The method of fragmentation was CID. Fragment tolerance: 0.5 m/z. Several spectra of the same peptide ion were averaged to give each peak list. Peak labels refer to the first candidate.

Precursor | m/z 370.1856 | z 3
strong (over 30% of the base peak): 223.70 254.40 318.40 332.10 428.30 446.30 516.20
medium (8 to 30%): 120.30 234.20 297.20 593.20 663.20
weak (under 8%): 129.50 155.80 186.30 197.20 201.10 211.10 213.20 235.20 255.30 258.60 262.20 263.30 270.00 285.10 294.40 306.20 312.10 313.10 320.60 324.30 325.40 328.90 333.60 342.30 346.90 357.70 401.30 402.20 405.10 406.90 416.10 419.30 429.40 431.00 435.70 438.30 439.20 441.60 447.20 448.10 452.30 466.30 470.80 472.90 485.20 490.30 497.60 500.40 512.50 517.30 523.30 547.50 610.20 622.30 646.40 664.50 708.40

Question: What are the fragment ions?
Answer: {"y2": 234.20, "y4": 446.30, "y4(2+)": 223.70, "y5": 593.20, "y5(2+)": 297.20, "y7(2+)": 428.30, "b2": 254.40, "b3": 401.30, "b4": 516.20, "b5": 663.20, "b5(2+)": 332.10, "b7(2+)": 438.30, "imm F": 120.30, "b3+i": 402.20, "y4+i": 447.20, "b4+i": 517.30}

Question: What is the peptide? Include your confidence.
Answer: RPFDFPDSK
Posterior probability: 99%
Could also be: none

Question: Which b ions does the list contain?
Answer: b2, b3, b4, b5 and b7.